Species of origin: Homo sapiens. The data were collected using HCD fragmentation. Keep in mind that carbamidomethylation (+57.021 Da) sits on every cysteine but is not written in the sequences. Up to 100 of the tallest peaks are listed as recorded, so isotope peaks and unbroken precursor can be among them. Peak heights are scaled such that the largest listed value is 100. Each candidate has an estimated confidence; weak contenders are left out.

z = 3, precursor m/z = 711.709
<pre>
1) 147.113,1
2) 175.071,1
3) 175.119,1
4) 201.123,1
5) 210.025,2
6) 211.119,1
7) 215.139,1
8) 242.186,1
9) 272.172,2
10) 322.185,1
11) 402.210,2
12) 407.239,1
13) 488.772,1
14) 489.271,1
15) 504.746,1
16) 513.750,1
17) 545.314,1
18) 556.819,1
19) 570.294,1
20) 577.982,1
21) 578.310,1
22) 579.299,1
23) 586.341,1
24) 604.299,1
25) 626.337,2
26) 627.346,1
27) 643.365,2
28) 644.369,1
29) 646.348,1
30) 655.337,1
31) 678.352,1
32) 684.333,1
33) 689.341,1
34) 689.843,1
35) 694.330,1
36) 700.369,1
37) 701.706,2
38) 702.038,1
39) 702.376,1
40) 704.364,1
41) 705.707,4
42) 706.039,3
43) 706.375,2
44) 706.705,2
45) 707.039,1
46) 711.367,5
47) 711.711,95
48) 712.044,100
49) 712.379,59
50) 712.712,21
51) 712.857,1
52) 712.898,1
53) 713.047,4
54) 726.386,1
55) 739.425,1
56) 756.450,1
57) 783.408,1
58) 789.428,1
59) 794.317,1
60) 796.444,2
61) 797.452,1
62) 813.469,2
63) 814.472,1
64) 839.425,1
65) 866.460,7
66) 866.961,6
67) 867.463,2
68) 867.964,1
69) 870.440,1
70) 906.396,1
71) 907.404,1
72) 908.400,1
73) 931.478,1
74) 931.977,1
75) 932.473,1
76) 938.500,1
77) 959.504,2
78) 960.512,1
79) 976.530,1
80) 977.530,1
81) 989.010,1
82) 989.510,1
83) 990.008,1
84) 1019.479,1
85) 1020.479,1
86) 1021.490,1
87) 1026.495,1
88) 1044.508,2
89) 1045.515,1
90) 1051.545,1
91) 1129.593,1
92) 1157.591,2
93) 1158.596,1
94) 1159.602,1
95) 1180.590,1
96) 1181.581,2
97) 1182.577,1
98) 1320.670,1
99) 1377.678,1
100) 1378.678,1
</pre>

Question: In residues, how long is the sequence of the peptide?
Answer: The peptide has 22 residues.

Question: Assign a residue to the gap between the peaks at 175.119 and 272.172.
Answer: Difference 97.053, in line with proline (P) (residue mass 97.053).

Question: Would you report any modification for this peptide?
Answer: No.

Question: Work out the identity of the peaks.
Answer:
175.07 → b2
175.12 → y1
201.12 → internal SL
272.17 → y2
322.19 → y6(2+)
402.21 → b4
407.24 → y8(2+)
488.77 → y9(2+)
489.27 → y9(2+)+i
513.75 → b12-18(2+)
545.31 → y10(2+)
570.29 → b13-18(2+)
579.30 → b13(2+)
586.34 → y5
626.34 → y6-17
627.35 → y6-17+i
643.37 → y6
644.37 → y6+i
689.34 → b15(2+)
689.84 → b15(2+)+i
704.36 → y14(2+)
705.71 → p-18(3+)
706.04 → p-18(3+)+i
706.38 → p-18(3+)+2i
706.71 → p-18(3+)+3i
711.71 → p(3+)
712.04 → p(3+)+i
712.38 → p(3+)+2i
712.71 → p(3+)+3i
726.39 → b8
739.43 → y7-17
756.45 → y7
783.41 → b9
789.43 → y16(2+)
796.44 → y8-17
797.45 → y8-17+i
813.47 → y8
814.47 → y8+i
866.46 → y18(2+)
866.96 → y18(2+)+i
867.46 → y18(2+)+2i
867.96 → y18(2+)+3i
870.44 → b10
931.48 → b20(2+)
931.98 → b20(2+)+i
932.47 → b20(2+)+2i
959.50 → y9-17
960.51 → y9-17+i
976.53 → y9
977.53 → y9+i
1026.50 → b12-18
1044.51 → b12
1045.52 → b12+i
1129.59 → a13
1157.59 → b13
1158.60 → b13+i
1159.60 → b13+2i
1377.68 → b15
1378.68 → b15+i

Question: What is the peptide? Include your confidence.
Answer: SSARPGGLGSSSLYGLGASRPR
Probability: 99%